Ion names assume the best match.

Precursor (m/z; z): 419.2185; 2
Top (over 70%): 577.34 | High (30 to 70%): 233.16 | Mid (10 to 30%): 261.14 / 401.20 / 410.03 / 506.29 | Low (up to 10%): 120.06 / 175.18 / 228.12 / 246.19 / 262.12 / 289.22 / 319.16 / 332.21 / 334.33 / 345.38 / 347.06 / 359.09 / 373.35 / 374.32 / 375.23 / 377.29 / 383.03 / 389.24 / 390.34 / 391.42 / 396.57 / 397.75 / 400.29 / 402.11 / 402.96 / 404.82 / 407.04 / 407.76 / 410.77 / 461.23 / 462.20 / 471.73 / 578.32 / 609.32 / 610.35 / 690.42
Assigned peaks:
377.29: y3
506.29: y4
577.34: y5
690.42: y6
261.14: b2
332.21: b3
461.23: b4
228.12: y2-H2O
233.16: a2
410.03: precursor-H2O^2
462.20: b4 13C
578.32: y5 13C
Candidate peptides:
  FLAEMAR [firm, 99%]
Mods: none | Precursor error: +1.2 ppm | Matched intensity: 75% | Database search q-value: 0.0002 | Observed mass: 836.422 Da

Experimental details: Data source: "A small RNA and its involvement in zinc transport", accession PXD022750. Sample source (organism): Haloferax volcanii. Recorded for this sample: strain: H66; genotype: wild type; material: cells; extract: cytosolic fraction; medium: Hv-Ca medium with uracil; time: exponential phase (OD650 0.6-0.74). The sample was digested using trypsin. Instrument = LTQ Orbitrap Velos; fragmentation = CID. Fragment masses are of low resolution, good to about 0.5 m/z.